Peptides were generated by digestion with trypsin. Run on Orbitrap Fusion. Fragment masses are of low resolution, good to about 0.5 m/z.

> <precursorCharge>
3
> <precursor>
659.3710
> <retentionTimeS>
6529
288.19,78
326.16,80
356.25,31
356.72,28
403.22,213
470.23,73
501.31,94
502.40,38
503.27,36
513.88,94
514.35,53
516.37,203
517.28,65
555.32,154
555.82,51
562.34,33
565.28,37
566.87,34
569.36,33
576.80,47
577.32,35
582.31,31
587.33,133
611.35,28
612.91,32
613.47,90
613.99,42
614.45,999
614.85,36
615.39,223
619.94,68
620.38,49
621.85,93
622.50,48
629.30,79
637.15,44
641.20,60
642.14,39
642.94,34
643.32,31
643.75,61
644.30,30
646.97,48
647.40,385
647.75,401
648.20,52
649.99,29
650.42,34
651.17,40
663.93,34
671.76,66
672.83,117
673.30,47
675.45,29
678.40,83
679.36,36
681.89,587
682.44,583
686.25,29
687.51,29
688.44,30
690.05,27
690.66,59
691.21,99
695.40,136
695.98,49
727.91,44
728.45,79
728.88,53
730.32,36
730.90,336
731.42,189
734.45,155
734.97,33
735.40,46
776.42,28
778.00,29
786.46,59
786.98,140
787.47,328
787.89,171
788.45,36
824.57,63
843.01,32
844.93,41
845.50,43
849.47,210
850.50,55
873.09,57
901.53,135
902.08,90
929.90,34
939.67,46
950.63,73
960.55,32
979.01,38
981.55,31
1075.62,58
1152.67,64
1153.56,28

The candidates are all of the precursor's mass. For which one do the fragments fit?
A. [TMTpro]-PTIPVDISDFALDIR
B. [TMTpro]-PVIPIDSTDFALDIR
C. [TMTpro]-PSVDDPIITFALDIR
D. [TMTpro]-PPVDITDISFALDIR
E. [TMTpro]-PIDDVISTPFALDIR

[TMTpro]-PVIPIDSTDFALDIR, candidate B.

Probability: 99%
Assigned peaks: 288.19 [y2]; 403.22 [y3]; 516.37 [y4]; 587.33 [y5]; 734.45 [y6]; 849.47 [y7]; 1152.67 [y10]; 576.80 [y10^2]; 681.89 [y12^2]; 501.31 [b2]; 614.45 [b3]; 824.57 [b5]; 939.67 [b6]; 513.88 [b7^2]; 621.85 [b9^2]; 695.40 [b10^2]; 730.90 [b11^2]; 787.47 [b12^2]; 901.53 [b14^2]; 569.36 [y5-H2O]; 672.83 [y12-H2O^2]; 555.32 [b8-H2O^2]; 502.40 [b2 iso1]; 517.28 [y4 iso1]; 850.50 [y7 iso1]; 1153.56 [y10 iso1]